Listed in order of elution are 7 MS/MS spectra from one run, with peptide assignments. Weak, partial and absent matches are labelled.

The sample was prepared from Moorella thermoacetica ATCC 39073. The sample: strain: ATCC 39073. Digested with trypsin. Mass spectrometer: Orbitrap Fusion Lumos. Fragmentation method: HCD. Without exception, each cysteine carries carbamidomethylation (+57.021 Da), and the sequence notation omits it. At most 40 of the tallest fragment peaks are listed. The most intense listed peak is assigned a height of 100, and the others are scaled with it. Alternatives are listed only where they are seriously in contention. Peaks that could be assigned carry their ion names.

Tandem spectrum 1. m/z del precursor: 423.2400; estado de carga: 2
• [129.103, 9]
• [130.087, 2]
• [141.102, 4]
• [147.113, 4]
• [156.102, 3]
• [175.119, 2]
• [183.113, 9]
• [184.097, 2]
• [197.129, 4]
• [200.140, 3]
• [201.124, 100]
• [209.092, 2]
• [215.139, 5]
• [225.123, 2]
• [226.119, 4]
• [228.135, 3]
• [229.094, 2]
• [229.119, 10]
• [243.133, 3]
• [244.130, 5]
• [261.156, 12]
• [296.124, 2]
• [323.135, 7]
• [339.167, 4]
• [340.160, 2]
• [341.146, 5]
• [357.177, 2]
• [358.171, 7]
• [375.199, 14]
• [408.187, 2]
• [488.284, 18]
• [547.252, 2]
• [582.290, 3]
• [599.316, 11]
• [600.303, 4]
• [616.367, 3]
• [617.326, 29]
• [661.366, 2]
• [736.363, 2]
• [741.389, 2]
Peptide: no reliable match

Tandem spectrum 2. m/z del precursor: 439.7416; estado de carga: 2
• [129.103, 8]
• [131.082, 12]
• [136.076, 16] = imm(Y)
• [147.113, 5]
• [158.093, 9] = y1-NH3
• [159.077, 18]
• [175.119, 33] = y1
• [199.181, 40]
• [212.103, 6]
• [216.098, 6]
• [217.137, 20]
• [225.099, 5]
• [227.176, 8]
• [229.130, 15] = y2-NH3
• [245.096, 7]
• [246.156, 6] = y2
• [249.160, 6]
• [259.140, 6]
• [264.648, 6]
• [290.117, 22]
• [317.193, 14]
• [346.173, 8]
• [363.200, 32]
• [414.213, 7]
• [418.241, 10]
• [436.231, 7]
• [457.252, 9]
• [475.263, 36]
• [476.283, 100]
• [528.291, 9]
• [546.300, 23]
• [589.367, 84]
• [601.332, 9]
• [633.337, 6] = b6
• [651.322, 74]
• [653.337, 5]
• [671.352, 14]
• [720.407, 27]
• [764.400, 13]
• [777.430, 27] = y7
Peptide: TLGYTPAR [doubtful]
Likely co-fragmented peptide: YLHSLGVAGTAAR (3+), giving y3 317.193, b3 414.213, y4 418.241, y5 475.263, y6 546.300, b6 671.352

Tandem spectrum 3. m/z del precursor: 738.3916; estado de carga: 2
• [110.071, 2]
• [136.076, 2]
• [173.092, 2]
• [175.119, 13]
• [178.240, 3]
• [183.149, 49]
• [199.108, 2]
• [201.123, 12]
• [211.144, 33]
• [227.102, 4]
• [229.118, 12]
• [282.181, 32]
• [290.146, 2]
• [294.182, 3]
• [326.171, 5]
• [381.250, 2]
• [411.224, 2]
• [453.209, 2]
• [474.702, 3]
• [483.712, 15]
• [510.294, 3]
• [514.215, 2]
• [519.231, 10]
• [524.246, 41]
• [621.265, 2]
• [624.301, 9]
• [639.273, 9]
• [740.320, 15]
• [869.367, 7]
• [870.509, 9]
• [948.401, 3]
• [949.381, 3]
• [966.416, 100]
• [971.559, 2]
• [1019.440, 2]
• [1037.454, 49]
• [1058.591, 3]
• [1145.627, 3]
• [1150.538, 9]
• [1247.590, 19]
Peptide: no peptide assigned
Some peaks fit a peptide that may have been co-isolated: VEPIAPETDAYDR (2+), giving y1 175.119, b2 229.118, y2 290.146, b3 326.171, y3 453.209, b5 510.294, y4 524.246, y5 639.273, y6 740.320, y7 869.367, y8 966.416, y9 1037.454, y10 1150.538, y11 1247.590

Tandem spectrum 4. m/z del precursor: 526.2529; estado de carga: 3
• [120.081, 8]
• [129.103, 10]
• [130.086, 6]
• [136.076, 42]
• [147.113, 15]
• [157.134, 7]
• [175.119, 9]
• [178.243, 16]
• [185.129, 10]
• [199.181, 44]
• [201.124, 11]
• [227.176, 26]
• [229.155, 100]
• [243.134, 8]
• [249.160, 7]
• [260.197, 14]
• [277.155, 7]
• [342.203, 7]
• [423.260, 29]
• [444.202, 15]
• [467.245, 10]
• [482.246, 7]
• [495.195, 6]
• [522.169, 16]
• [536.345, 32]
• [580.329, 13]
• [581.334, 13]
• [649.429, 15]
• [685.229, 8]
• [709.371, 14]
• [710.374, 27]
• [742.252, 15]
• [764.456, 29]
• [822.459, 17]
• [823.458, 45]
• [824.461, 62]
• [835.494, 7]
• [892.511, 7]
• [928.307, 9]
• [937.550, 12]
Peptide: unassigned

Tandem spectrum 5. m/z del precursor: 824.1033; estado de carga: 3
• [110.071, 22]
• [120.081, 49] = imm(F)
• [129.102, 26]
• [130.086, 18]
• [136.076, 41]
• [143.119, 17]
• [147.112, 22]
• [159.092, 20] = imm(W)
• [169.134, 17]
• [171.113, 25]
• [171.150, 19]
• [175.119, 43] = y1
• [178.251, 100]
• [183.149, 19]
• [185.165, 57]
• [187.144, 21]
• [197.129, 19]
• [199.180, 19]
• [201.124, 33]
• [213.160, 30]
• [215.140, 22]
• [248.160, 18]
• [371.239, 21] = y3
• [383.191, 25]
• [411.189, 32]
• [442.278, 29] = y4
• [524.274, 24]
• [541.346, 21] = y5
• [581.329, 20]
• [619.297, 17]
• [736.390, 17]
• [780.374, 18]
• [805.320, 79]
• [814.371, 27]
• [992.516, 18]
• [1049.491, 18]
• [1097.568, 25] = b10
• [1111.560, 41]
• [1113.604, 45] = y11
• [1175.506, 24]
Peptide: KWPTVIEDGAFIGSNSNLVAPVR [fairly confident]
Cleavages seen: 6 of 22

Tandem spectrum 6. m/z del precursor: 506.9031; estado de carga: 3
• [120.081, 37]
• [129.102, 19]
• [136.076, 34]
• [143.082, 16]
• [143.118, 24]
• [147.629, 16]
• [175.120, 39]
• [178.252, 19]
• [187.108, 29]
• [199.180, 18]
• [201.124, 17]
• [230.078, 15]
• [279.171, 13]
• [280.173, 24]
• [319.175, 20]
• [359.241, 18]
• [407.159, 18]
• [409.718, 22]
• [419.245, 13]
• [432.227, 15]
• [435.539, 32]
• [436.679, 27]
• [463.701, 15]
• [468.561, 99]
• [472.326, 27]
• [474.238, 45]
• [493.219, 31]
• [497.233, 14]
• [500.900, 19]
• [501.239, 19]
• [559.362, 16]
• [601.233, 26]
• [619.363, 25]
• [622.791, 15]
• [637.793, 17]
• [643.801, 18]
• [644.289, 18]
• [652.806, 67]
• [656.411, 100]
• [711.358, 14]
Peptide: no peptide assigned

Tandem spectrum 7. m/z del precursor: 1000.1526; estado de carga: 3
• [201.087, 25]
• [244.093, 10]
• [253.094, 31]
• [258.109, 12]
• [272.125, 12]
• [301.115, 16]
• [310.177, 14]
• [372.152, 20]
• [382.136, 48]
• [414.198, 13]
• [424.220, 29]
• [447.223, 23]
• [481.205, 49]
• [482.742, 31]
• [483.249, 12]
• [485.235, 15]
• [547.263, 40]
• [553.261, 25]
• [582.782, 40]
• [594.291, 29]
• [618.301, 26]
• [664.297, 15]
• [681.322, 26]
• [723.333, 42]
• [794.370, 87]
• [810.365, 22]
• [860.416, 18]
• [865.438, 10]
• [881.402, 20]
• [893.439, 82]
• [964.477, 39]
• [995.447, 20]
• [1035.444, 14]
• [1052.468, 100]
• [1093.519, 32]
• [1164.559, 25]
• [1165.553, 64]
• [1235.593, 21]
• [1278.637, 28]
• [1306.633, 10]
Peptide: no reliable match
Some peaks fit a peptide that may have been co-isolated: DHEVLEAVAEAAAGENLLLGNAEQENYK (3+), giving b2 253.094, y2 310.177, b3 382.136, y3 424.220, b4 481.205, y4 553.261, b5 594.291, y5 681.322, b6 723.333, b7 794.370, y6 810.365, y7 881.402, b8 893.439, b9 964.477, y8 995.447, y9 1052.468, b10 1093.519, b11 1164.559, y10 1165.553, b12 1235.593, y11 1278.637, b13 1306.633